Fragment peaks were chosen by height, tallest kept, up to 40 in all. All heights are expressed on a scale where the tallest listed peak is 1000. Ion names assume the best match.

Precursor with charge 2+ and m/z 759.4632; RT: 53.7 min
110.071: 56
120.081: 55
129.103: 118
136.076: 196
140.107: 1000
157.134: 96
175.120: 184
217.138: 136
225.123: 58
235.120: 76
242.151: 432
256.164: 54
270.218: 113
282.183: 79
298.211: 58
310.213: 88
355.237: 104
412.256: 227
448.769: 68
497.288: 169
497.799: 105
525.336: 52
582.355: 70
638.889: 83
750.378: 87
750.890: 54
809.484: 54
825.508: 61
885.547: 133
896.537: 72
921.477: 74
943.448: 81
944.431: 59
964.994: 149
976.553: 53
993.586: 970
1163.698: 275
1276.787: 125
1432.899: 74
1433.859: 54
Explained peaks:
175.120,y1
896.537,y7
448.769,y7++
993.586,y8
497.288,y8++
1163.698,y10
582.355,y10++
1276.787,y11
638.889,y11++
242.151,b2
355.237,b3
412.256,b4
525.336,b5
976.553,y8-NH3
225.123,b2-NH3
235.120,int. PH
270.218,int. K[+56.0262]I-CO
298.211,int. K[+56.0262]I
110.071,H immonium
Peptide: GK[+56.0262]IGLPHSIK[+56.0262]LSR
Estimated confidence: 90%
Molecular formula: C69H120N20O18
Theoretical neutral mass: 1516.9089 Da
Precursor error: +1.9 ppm
Intensity explained: 54%
Bonds covered: 6 of 12
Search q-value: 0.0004
Protein: RNA-binding protein 39 (RBM39, Q14498)
Location: 110-122
Protein's organism: Homo sapiens
Measured neutral mass: 1516.912 Da
Order not shown by the fragments: G1-K2, H7-S12

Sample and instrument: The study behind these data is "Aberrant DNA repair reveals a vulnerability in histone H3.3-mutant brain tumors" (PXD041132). The sample originates from Homo sapiens. Sample details: strain: U2OS; material: cells (histone gel bands from total extract). Proteins were digested with trypsin. Fragment spectra were generated by HCD and measured on Q Exactive HF.